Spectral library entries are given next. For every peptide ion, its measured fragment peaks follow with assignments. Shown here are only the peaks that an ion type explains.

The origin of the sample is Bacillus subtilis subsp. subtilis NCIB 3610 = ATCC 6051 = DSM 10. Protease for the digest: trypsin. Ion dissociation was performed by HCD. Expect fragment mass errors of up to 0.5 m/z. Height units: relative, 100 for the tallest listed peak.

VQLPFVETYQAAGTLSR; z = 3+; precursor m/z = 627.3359
228.13 90.1% [b2+]
341.09 47.2% [b3+]
358.17 17.0% [y3-NH3+]
375.21 14.0% [y3+]
533.21 97.8% [y5+]
568.21 13.4% [b5-NH3+]
604.26 92.2% [y6+]
605.37 21.1% [y6+ isotope]
648.63 61.0% [y12++]
675.30 100.0% [y7+]
676.28 20.9% [y7+ isotope]
684.33 26.9% [b6+]
803.42 55.9% [y8+]
804.55 15.6% [y8+ isotope]
914.43 20.3% [b8+]
1067.57 14.4% [y10+]
Confidence in the match: 0.99

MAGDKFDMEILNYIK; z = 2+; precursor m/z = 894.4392
203.14 38.4% [b2+]
260.20 100.0% [y2+]
375.12 57.9% [b4+]
423.20 42.5% [y3+]
485.14 13.7% [b5-H2O+]
503.13 32.0% [b5+]
537.27 52.1% [y4+]
538.19 11.8% [y4+ isotope]
569.84 29.8% [y9++ or b10++]
632.27 30.5% [b6-H2O+ or y5-H2O+]
650.25 76.3% [b6+ or y5+]
707.51 37.1% [y11++]
747.22 13.8% [b7-H2O+]
748.28 20.8% [b7-NH3+]
763.35 36.4% [y6+]
765.09 85.9% [y12++ or b13++]
793.40 20.4% [y13++]
829.03 28.0% [y14++]
885.66 27.9% [precursor-H2O++]
1023.56 33.2% [y8+]
1025.32 51.6% [b9+]
1138.47 90.6% [y9+ or b10+]
Confidence in the match: 0.99

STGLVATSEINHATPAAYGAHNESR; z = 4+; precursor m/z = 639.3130
245.95 46.8% [b3+]
262.11 39.9% [y2+]
321.87 33.8% [y5++]
341.12 27.9% [b4-H2O+]
359.20 33.3% [b4+]
458.23 8.8% [b5+]
467.27 31.8% [y8++]
505.20 32.8% [y4+]
506.34 8.6% [y4+ isotope]
586.71 34.8% [y11++]
642.25 48.8% [y5+]
643.22 10.2% [y5+ isotope]
672.89 19.7% [y13++]
676.12 43.3% [y19+++]
699.77 100.0% [y20+++]
770.25 59.1% [y7+]
771.28 20.2% [y7+ isotope]
789.46 31.6% [y23+++ or y15-H2O++]
798.58 22.0% [y15++]
919.47 13.1% [y17++]
933.30 26.3% [y8+]
934.36 17.5% [y8+ isotope]
1004.49 25.8% [y9+]
1005.42 13.0% [y9+ isotope]
1013.71 17.4% [y19++]
1049.15 16.6% [y20++]
1075.50 17.5% [y10+]
1172.44 40.8% [y11+]
1173.42 25.4% [y11+ isotope]
Confidence in the match: 0.99

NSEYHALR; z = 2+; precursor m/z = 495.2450
202.06 20.4% [b2+]
248.86 25.8% [y4++]
288.19 16.1% [y2+]
313.11 18.1% [b3-H2O+]
330.30 25.5% [y5++]
359.23 45.2% [y3+]
360.27 13.9% [y3+ isotope]
394.85 14.6% [y6++]
438.36 35.7% [y7++]
486.55 100.0% [precursor-H2O++]
659.20 54.2% [y5+]
660.24 17.1% [y5+ isotope]
770.32 6.1% [y6-H2O+]
788.29 29.4% [y6+]
789.31 13.4% [y6+ isotope]
875.32 10.3% [y7+]
876.28 5.4% [y7+ isotope]
Confidence in the match: 0.99

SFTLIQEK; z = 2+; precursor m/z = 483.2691
207.13 100.0% [a2+]
235.16 17.3% [b2+]
258.14 10.2% [y2-H2O+]
276.18 9.1% [y2+]
318.17 8.1% [b3-H2O+]
336.17 7.0% [b3+]
386.15 12.0% [y3-H2O+]
387.15 12.9% [y3-NH3+]
388.08 1.6% [y3-NH3+ isotope]
404.15 13.7% [y3+]
430.95 11.1% [y7-H2O++]
474.42 11.3% [precursor-H2O++]
517.29 31.6% [y4+]
518.35 4.2% [y4+ isotope]
630.30 19.1% [y5+]
631.33 4.9% [y5+ isotope]
690.27 4.1% [b6+]
731.35 56.7% [y6+]
732.37 12.8% [y6+ isotope]
Confidence in the match: 0.99